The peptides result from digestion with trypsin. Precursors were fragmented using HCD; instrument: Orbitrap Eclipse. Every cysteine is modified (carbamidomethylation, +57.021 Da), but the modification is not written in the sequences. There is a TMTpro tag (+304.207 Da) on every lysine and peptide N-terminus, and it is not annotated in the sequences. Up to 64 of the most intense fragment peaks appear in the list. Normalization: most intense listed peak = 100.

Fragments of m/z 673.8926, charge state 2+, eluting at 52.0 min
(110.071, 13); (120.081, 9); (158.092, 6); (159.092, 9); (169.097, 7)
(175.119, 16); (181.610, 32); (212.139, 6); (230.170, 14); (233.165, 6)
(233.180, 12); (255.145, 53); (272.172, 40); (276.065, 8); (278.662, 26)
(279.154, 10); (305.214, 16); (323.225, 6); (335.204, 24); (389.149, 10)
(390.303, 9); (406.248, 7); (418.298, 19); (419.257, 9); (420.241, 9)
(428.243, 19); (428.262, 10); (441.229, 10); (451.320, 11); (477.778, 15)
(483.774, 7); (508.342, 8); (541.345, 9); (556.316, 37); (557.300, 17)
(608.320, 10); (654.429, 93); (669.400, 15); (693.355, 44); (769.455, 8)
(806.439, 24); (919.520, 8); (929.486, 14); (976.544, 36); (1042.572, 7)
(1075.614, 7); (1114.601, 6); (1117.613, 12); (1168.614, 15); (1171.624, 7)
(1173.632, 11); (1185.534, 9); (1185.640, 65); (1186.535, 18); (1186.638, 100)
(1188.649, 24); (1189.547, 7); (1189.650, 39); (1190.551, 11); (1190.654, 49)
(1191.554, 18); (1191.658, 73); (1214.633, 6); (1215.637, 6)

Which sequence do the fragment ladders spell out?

The 2+ precursor ion, m/z 673.8926, has neutral mass 1345.771 Da.

The y series is read from the C-terminus and starts from water plus a proton (19.018):
y1 175.119: +156.101 = R
y2 272.172: +97.053 = P
y? 428.262: +156.090 = a gap that could be R, or G + V
y? 541.345: +113.083 = L/I
y? 654.429: +113.084 = L/I
y? 769.455: +115.026 = D
y? 929.486: +160.031 = C(+57.02)
Difference between MH+ and the last y ion: 417.29 = L/I with the terminal +304.21

b series, read from the N-terminus, beginning at a proton (1.007):
b1 418.298: +417.291 = L/I with the terminal +304.21
b3 693.355: +275.057 = a gap that could be C(+57.02) + D
b4 806.439: +113.084 = L/I
b5 919.520: +113.081 = L/I
b6 976.544: +57.024 = G
b7 1075.614: +99.070 = V
The last b ion falls 253.15 short of MH+ minus water, which corresponds to a gap that could be P + R

With a calculated mass of 1345.771 Da, LCDLLGVPR is the matched peptide. These steps cannot tell L from I.

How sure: very high, 99%
Marked peaks: 158.092 [y1-NH3], 175.119 [y1], 255.145 [y2-NH3], 272.172 [y2], 305.214 [cleaved tag], 389.149 [int(CDL)], 390.303 [a1], 418.298 [b1], 428.262 [y4], 541.345 [y5], 654.429 [y6], 693.355 [b3], 769.455 [y7], 806.439 [b4], 919.520 [b5], 929.486 [y8], 976.544 [b6], 1075.614 [b7]